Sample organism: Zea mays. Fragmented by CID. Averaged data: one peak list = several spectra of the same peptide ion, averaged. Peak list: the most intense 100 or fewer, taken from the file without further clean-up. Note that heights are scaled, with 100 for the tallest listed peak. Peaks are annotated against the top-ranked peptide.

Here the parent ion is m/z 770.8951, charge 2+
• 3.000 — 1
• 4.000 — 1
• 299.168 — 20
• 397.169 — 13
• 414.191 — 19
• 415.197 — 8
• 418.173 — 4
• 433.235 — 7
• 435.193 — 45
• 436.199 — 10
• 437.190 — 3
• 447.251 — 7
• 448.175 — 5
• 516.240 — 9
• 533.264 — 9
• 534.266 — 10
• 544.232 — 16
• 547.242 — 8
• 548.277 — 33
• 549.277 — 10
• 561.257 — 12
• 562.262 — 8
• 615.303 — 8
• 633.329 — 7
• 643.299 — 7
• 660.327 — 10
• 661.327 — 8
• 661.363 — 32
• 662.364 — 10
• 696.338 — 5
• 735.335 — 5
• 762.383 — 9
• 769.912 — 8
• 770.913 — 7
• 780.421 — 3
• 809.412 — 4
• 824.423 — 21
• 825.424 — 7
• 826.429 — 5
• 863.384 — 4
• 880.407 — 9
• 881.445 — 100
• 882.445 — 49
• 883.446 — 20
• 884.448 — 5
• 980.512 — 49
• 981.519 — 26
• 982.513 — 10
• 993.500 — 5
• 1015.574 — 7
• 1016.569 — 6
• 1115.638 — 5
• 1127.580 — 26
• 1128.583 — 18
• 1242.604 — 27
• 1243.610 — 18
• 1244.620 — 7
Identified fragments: y3 +C[Carbamidomethyl]QK at 435.193, y4 +I at 548.277, y5 +L at 661.363, y6 +Y at 824.423, y7 +G at 881.445, y8 +V at 980.512, y9 +F at 1127.580, y10 +D at 1242.604, b3 +NAL at 299.168, b4 +D at 414.191, b5 +F at 561.257, b6 +V at 660.327, b8 +GY at 880.407, b9 +L at 993.500, y3-NH3 at 418.173, b4-NH3 at 397.169, b5-NH3 at 544.232, b6-NH3 at 643.299, b8-NH3 at 863.384, a5 at 533.264, int VGYL at 433.235, int GYLI at 447.251, b4 13C at 415.197, y3 13C at 436.199, y4 13C at 549.277, b5 13C at 562.262, b6 13C at 661.327, y5 13C at 662.364, y6 13C at 825.424, y6 13C2 at 826.429, y7 13C at 882.445, y7 13C2 at 883.446, y7 13C3 at 884.448, y8 13C at 981.519, y8 13C2 at 982.513, y9 13C at 1128.583, y10 13C at 1243.610, y10 13C2 at 1244.620
Sequence: NALDFVGYLIC[Carbamidomethyl]QK
Match confidence: 99%
Next best: none
PTMs: carbamidomethylation on C11
Chemical formula: C70H109N17O20S
Bond coverage: 8 of 12